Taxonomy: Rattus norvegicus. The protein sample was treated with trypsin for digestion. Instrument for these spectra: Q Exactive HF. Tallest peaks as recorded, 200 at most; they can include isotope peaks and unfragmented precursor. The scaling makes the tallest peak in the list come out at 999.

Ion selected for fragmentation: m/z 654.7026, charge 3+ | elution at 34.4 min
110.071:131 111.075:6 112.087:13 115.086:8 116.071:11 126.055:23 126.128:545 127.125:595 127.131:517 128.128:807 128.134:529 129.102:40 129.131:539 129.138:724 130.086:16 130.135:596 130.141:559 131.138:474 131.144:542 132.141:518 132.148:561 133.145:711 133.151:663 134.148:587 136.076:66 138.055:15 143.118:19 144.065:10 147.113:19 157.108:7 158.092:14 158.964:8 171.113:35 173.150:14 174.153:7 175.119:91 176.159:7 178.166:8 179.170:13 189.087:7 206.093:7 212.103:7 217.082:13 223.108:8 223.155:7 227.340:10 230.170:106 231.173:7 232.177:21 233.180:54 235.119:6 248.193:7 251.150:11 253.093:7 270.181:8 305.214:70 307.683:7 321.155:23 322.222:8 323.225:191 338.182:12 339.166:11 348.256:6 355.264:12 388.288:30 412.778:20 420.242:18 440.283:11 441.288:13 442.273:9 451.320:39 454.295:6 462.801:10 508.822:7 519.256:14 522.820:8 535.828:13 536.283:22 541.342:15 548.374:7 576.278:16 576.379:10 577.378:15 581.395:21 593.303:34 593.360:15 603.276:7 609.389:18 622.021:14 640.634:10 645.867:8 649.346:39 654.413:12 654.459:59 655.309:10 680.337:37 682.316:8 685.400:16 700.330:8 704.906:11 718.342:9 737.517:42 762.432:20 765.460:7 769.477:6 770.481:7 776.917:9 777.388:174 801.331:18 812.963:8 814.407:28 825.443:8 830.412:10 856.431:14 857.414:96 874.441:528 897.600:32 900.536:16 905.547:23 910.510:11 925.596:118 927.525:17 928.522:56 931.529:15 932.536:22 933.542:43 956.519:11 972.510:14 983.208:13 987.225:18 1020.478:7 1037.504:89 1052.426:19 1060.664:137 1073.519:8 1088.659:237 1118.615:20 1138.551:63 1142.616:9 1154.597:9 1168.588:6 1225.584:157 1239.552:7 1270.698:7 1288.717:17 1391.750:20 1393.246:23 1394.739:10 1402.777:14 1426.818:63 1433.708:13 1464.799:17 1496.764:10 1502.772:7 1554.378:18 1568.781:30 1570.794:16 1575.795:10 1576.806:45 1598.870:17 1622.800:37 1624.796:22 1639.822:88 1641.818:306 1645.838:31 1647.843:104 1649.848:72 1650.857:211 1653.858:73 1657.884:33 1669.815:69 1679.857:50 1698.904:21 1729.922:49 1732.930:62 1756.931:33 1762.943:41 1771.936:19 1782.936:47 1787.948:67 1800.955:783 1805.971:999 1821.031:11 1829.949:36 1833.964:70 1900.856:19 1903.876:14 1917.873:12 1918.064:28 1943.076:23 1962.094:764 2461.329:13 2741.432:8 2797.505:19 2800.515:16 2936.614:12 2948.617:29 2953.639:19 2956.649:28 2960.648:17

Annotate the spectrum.
175.12 is y1 +R; 338.18 is y2 +Y; 536.28 is y4 +PT; 593.30 is y5 +G; 680.34 is y6 +S; 777.39 is y7 +P; 874.44 is y8 +P; 1037.50 is y9 +Y; 519.26 is y9^2+; 1138.55 is y10 +T; 1225.58 is y11 +S; 737.52 is b1 +(tmtpro)-K(tmtpro); 412.78 is b2^2+ +S; 925.60 is b3 +T; 1088.66 is b4 +Y; 593.36 is b5^2+ +P; 685.40 is b7^2+ +PS; 1426.82 is b8 +G; 762.43 is b9^2+ +P; 812.96 is b10^2+ +T; 157.11 is y1-H2O; 158.09 is y1-NH3; 321.16 is y2-NH3; 576.28 is y5-NH3; 856.43 is y8-H2O; 857.41 is y8-NH3; 1020.48 is y9-NH3; 454.30 is b3-H2O^2+; 535.83 is b4-H2O^2+; 704.91 is b8-H2O^2+; 897.60 is a3; 1060.66 is a4; 1962.09 is prec; 339.17 is PPSG internal; 603.28 is PSGPTY internal; 112.09 is imm(R-NH3); 136.08 is imm(Y); 305.21 is cleaved tag; 126.13 is reporter ion; 127.13 is reporter ion; 127.13 is reporter ion; 128.13 is reporter ion; 128.13 is reporter ion; 129.13 is reporter ion; 129.14 is reporter ion; 130.14 is reporter ion; 130.14 is reporter ion; 131.14 is reporter ion; 131.14 is reporter ion; 132.14 is reporter ion; 132.15 is reporter ion; 133.15 is reporter ion; 133.15 is reporter ion; 134.15 is reporter ion

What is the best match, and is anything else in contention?
1) (tmtpro)-K(tmtpro)STYPPSGPTYR (99%)

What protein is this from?
Acid ceramidase (Asah1, Q6P7S1), residues 32 to 43.

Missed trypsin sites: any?
Yes; the enzyme missed 1, after K1.

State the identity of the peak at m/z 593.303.
mz=593.303; ion=y5; description=the last 5 residues (GPTYR), charge 1+

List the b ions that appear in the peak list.
b1, b2, b3, b4, b5, b7, b8, b9 and b10.